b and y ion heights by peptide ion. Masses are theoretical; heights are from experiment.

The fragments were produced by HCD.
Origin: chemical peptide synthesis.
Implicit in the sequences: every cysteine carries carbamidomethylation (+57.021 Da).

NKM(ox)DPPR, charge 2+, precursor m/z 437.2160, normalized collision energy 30
175.1190 <13>[y1+] 243.1452 <9>[b2+] 272.1717 <2>[y2+] 316.1471 <1>[y5++] 369.2245 <100>[y3+]
380.1945 <8>[y6++] 390.1806 <2>[b3+] 484.2514 <6>[y4+] 505.2075 <16>[b4+] 631.2868 <15>[y5+]
759.3818 <1>[y6+]

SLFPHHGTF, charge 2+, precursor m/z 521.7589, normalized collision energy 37
166.0863 <100>[y1+] 201.1234 <56>[b2+] 231.1108 <20>[y4++] 267.1339 <4>[y2+] 299.6403 <2>[y5++]
348.1666 <17>[y6++] 421.7008 <5>[y7++] 461.2143 <75>[y4+] 582.3035 <2>[b5+] 598.2732 <34>[y5+]
695.3260 <44>[y6+] 719.3624 <2>[b6+] 842.3944 <10>[y7+]

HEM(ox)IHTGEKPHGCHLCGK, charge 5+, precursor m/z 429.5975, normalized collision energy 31
147.1128 <20>[y1+] 204.1343 <32>[y2+] 267.1088 <34>[b2+] 307.6576 <12>[y5++] 323.4778 <7>[y8+++]
332.6472 <24>[b5++] 355.8287 <26>[y9+++] 364.1649 <100>[y3+] 383.1711 <7>[b6++] 398.5271 <5>[y10+++]
411.6818 <12>[b7++] 414.1442 <16>[b3+] 416.1837 <24>[y7++] 438.5400 <10>[b11+++] 460.5484 <25>[y12+++]
477.2490 <49>[y4+] 484.7131 <54>[y8++] 494.2310 <53>[y13+++] 527.2283 <32>[b4+] 533.2395 <30>[y9++]
539.9173 <16>[y14+++] 540.2505 <24>[b9++] 556.5770 <27>[b14+++] 614.3079 <11>[y5+] 664.2872 <6>[b5+]
690.3190 <14>[y12++] 831.3600 <14>[y7+] 1065.4717 <7>[y9+]

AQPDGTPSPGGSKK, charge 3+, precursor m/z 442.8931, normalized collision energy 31
147.1128 <22>[y1+] 200.1030 <62>[b2+] 275.2078 <2>[y2+] 287.1714 <28>[y6++] 297.1557 <2>[b3+]
379.2138 <8>[y8++] 412.1827 <3>[b4+] 419.2613 <4>[y4+] 476.2827 <13>[y5+] 515.7618 <2>[y11++]
564.2882 <46>[y12++] 570.2518 <4>[b6+] 573.3355 <70>[y6+] 660.3675 <9>[y7+] 757.4203 <100>[y8+]
858.4680 <3>[y9+] 915.4894 <27>[y10+] 1030.5164 <22>[y11+]

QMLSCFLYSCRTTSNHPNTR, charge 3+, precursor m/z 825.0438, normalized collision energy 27
260.1064 <2>[b2+] 373.1904 <1>[b3+] 487.2623 <1>[y4+] 672.3153 <2>[y11++] 715.8313 <2>[y12++]
797.3630 <8>[y13++] 825.3962 <100>[y7+] 853.9050 <2>[y14++] 927.4392 <3>[y15++] 1007.4545 <4>[y16++]
1042.4609 <1>[b17++] 1050.9706 <7>[y17++] 1107.5126 <7>[y18++]

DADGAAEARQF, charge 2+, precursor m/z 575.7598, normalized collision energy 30
166.0863 <6>[y1+] 187.0713 <41>[b2+] 294.1448 <3>[y2+] 302.0983 <17>[b3+] 359.1198 <19>[b4+]
361.1850 <3>[y6++] 430.1569 <18>[b5+] 450.2459 <12>[y3+] 482.7278 <3>[y9++] 501.1940 <6>[b6+]
521.2831 <43>[y4+] 630.2366 <2>[b7+] 650.3256 <54>[y5+] 721.3628 <100>[y6+] 792.3999 <25>[y7+]
849.4213 <43>[y8+] 857.3748 <6>[b9+] 964.4483 <37>[y9+] 985.4333 <3>[b10+]

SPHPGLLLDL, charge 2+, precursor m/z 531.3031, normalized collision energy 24
132.1019 <33>[y1+] 185.0921 <1>[b2+] 247.1288 <100>[y2+] 295.1583 <1>[b6++] 322.1510 <9>[b3+]
351.7003 <6>[b7++] 360.2129 <13>[y3+] 408.2423 <13>[b8++] 419.2037 <1>[b4+] 465.7558 <89>[b9++]
473.2970 <5>[y4+] 476.2252 <1>[b5+] 487.7871 <1>[y9++] 586.3810 <1>[y5+] 589.3093 <17>[b6+]
702.3933 <54>[b7+] 740.4553 <5>[y7+] 815.4774 <88>[b8+] 877.5142 <1>[y8+] 930.5043 <52>[b9+]

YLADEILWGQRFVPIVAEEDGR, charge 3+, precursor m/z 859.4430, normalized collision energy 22
175.1190 <4>[y1+] 232.1404 <5>[y2+] 277.1547 <33>[b2+] 348.1918 <7>[b3+] 463.2187 <8>[b4+]
493.2511 <74>[y9++] 542.7853 <4>[y10++] 592.2613 <9>[b5+] 605.2526 <7>[y5+] 673.3486 <23>[b11++]
676.2897 <10>[y6+] 694.3701 <9>[y12++] 705.3454 <18>[b6+] 746.8828 <39>[b12++] 758.3994 <11>[y13++]
775.3581 <14>[y7+] 786.9101 <32>[y14++] 796.4170 <52>[b13++] 818.4294 <10>[b7+] 844.9434 <7>[b14++]
879.9497 <33>[y15++] 888.4421 <6>[y8+] 936.4918 <31>[y16++] 985.4949 <100>[y9+] 993.0338 <13>[y17++]
1004.5088 <7>[b8+] 1057.5551 <13>[y18++] 1115.0686 <16>[y19++] 1115.5808 <24>[b19++] 1150.5872 <51>[y20++]
1207.1292 <6>[y21++] 1591.8268 <18>[b13+]